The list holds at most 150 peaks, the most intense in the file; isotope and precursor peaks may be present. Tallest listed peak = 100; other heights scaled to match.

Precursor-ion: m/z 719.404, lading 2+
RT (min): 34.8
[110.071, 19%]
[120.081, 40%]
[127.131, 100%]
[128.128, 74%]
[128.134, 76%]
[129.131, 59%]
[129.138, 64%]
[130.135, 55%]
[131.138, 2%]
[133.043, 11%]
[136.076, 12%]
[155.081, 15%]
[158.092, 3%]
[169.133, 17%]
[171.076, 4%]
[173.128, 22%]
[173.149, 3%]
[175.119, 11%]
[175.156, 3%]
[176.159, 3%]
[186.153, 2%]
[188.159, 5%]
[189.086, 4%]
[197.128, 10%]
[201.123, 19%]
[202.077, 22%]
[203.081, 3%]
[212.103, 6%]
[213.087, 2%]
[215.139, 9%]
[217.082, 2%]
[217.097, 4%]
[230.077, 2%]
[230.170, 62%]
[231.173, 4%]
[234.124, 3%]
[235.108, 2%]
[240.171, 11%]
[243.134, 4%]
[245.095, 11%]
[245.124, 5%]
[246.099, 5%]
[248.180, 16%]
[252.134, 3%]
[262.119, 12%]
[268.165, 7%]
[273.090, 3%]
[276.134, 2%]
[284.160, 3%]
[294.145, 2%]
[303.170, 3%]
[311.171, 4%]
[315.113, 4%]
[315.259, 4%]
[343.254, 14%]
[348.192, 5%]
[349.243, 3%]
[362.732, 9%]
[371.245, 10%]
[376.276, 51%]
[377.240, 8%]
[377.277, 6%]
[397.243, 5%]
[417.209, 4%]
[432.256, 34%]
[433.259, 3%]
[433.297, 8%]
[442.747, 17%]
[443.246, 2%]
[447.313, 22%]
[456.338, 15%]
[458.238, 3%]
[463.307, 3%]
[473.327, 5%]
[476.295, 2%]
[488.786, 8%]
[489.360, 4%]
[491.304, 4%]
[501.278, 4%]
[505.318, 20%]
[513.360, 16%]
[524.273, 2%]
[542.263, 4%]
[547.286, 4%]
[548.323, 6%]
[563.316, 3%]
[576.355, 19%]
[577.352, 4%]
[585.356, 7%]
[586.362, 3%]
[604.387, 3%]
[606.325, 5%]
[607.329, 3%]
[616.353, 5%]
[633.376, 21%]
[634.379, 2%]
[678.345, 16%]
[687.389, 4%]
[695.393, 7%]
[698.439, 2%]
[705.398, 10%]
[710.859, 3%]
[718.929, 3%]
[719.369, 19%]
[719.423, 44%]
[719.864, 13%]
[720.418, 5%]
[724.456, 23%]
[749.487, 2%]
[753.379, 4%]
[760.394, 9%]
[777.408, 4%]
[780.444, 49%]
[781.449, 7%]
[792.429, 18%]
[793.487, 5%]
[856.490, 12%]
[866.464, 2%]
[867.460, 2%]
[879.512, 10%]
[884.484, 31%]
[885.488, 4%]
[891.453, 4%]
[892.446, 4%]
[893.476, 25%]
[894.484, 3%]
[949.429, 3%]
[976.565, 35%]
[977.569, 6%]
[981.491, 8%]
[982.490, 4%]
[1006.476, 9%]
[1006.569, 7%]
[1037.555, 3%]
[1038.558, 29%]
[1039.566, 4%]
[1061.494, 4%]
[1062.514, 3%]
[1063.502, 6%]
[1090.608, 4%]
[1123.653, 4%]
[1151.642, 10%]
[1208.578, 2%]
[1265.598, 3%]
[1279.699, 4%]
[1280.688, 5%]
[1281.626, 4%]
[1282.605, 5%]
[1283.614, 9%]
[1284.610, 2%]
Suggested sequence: SLFNPVFQEK[TMT6plex] (0.99)
Molecular formula: C65[13C]4H105N14[15N]O18 | Matched intensity: 47% | Cleavages seen: 8 of 9 | From protein: histidine kinase (EG352_05675, A0AAD1DUP2)
Interpreted peaks: 120.081 immonium F | 127.131 reporter | 128.128 reporter | 128.134 reporter | 129.131 reporter | 129.138 reporter | 130.135 reporter | 131.138 reporter | 173.128 a2 | 201.123 b2 | 230.170 intact tag | 231.173 intact tag isotope | 311.171 internal NPV | 348.192 b3 | 376.276 y1 | 377.277 y1 isotope | 458.238 internal FNPV | 488.786 y6++ | 505.318 y2 | 542.263 b5-NH3 | 616.353 y3-NH3 | 633.376 y3 | 634.379 y3 isotope | 780.444 y4 | 781.449 y4 isotope | 879.512 y5 | 976.565 y6 | 977.569 y6 isotope | 1090.608 y7

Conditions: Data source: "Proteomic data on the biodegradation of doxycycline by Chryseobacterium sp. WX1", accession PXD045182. The sample material stems from Chryseobacterium sp. P567. Sample conditions: strain: WX1; material: cells; time: 24 h; medium: doxycycline degradation medium. Digestion protease: trypsin. Mass spectrometer Orbitrap Exploris 480, fragmentation HCD.